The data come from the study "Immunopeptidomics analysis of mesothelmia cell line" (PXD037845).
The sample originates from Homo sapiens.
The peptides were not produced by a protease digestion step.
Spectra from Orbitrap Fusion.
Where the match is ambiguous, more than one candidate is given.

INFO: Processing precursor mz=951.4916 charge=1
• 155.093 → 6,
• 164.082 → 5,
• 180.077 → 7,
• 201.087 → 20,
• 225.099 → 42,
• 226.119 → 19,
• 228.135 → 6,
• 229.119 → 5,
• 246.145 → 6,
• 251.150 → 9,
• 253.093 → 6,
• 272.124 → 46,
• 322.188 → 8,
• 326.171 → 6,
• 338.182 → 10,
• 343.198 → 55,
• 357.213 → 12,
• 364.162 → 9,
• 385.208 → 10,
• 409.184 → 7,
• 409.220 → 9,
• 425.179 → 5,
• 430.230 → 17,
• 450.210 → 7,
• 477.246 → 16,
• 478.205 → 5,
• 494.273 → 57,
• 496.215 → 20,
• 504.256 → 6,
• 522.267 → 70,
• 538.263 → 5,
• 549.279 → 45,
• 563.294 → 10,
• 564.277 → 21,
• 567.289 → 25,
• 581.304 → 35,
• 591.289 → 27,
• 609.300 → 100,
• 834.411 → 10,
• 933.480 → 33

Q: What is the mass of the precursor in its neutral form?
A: With 1.00728 as the proton mass, (m/z − 1.00728) × 1 = 950.484 Da.

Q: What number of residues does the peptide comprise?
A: Its length is 9 residues.

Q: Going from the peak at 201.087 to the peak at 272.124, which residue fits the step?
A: The residue matching the gap of 71.037 is alanine (A), residue mass 71.037.

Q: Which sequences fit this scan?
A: AEAIHSPQV [99%]

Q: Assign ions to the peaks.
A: 201.087: b2, 225.099: int. HS, 226.119: int. PQ, 228.135: y2-H2O, 246.145: y2, 251.150: int. IH, 272.124: b3, 322.188: int. AIH, 338.182: int. IHS, 343.198: y3, 357.213: a4, 385.208: b4, 409.220: int. AIHS, 430.230: y4, 450.210: int. HSPQ, 494.273: a5, 504.256: b5-H2O, 522.267: b5, 549.279: y5-H2O, 567.289: y5, 581.304: a6, 591.289: b6-H2O, 609.300: b6, 834.411: b8, 933.480: p-H2O